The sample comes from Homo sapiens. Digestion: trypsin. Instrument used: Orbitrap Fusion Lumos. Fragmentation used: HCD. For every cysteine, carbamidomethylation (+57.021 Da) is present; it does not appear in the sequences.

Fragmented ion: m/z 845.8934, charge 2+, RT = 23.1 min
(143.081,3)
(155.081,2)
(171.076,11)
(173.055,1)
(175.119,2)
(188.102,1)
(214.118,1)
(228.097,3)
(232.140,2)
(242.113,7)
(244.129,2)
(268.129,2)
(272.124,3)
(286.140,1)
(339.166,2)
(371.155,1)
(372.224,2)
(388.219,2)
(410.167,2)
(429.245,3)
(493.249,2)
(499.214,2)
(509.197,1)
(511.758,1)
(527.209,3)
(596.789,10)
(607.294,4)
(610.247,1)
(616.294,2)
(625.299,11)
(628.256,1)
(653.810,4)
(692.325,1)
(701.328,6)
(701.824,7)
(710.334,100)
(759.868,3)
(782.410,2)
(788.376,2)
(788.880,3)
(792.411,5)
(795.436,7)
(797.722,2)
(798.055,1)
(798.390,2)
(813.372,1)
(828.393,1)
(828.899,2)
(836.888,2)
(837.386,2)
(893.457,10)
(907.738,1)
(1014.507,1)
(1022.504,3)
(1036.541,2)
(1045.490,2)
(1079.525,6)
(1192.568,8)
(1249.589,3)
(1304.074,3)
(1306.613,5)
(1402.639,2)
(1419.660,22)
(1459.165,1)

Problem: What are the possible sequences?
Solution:
* DGVP[Oxidation]GGP[Oxidation]GETGKNGGFGR: 90%

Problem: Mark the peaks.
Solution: y(1) 175.119, y(2) 232.140, y(5) 493.249, y(6) 607.294, y(8) 792.411, y(9) 893.457, y(10) 1022.504, y(10)++ 511.758, y(11) 1079.525, y(12) 1192.568, y(12)++ 596.789, y(13) 1249.589, y(13)++ 625.299, y(14) 1306.613, y(14)++ 653.810, y(15) 1419.660, y(15)++ 710.334, y(16)++ 759.868, y(17)++ 788.376, b(2) 173.055, b(3) 272.124, b(6) 499.214, y(13)-H2O++ 616.294, y(15)-NH3 1402.639, y(15)-H2O++ 701.328, y(15)-NH3++ 701.824, a(3) 244.129, prec-H2O++ 836.888, prec-NH3++ 837.386, internal P[Oxidation]G-CO 143.081, internal P[Oxidation]G 171.076, internal P[Oxidation]GG 228.097, internal P[Oxidation]GGP[Oxidation]GE 527.209, y(17)++ isotope 788.880